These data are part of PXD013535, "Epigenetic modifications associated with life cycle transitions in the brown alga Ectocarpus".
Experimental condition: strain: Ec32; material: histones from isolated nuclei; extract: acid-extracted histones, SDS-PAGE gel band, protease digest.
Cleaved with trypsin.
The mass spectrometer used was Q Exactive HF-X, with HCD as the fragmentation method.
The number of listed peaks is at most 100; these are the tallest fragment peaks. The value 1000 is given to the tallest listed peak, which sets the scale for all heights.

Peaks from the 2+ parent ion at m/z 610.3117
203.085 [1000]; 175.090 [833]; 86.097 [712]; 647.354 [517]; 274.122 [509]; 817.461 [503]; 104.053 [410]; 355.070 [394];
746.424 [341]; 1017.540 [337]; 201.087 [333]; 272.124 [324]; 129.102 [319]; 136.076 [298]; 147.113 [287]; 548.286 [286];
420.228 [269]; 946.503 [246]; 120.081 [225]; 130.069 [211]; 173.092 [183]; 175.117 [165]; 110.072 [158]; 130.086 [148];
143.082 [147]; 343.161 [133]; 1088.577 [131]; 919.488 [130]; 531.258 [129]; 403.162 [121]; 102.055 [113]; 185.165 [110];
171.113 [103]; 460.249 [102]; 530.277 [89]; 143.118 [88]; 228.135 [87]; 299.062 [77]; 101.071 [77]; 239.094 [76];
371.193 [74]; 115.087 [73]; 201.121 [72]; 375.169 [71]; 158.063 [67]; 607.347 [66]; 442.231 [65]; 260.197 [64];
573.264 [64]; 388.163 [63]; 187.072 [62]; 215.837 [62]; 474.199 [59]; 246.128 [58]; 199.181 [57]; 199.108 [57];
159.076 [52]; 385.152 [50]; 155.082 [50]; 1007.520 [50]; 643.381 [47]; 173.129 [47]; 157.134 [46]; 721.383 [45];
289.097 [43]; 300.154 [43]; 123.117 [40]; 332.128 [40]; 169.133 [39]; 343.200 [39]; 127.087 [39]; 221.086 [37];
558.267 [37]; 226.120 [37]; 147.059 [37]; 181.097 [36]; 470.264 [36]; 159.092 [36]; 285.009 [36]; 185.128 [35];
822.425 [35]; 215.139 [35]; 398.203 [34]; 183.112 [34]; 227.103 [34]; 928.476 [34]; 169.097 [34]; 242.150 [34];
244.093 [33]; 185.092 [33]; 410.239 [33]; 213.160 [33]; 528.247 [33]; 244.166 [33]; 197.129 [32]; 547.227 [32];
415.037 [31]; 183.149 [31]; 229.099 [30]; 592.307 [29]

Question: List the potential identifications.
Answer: MAAEAVVQC[+57.0215]IK (99%)

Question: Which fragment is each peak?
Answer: 86.097 -> Imm-L/I, 101.071 -> Imm-Q, 102.055 -> Imm-E, 104.053 -> Imm-M, 115.087 -> int. AA-CO, 129.102 -> y1-H2O, 130.086 -> y1-NH3, 143.082 -> int. AA, 143.118 -> int. AV-CO, 147.113 -> y1, 171.113 -> int. AV, 173.092 -> int. AE-CO, 175.090 -> a2, 201.087 -> int. AE, 203.085 -> b2, 228.135 -> int. VQ, 246.128 -> a3, 260.197 -> y2, 272.124 -> int. AAE, 274.122 -> b3, 289.097 -> int. QC[+57.0215], 343.161 -> int. AAEA, 371.193 -> int. AEAV, 375.169 -> a4, 385.152 -> b4-H2O, 388.163 -> int. VQC[+57.0215], 403.162 -> b4, 420.228 -> y3, 474.199 -> b5, 530.277 -> y4-H2O, 531.258 -> y4-NH3, 548.286 -> y4, 647.354 -> y5, 746.424 -> y6, 817.461 -> y7, 946.503 -> y8, 1017.540 -> y9, 1088.577 -> y10
Apparently also in the isolation window: ADIPTNPSLYK (2+), giving 187.072 -> b2, 300.154 -> b3, 607.347 -> y5, 721.383 -> y6, 919.488 -> y8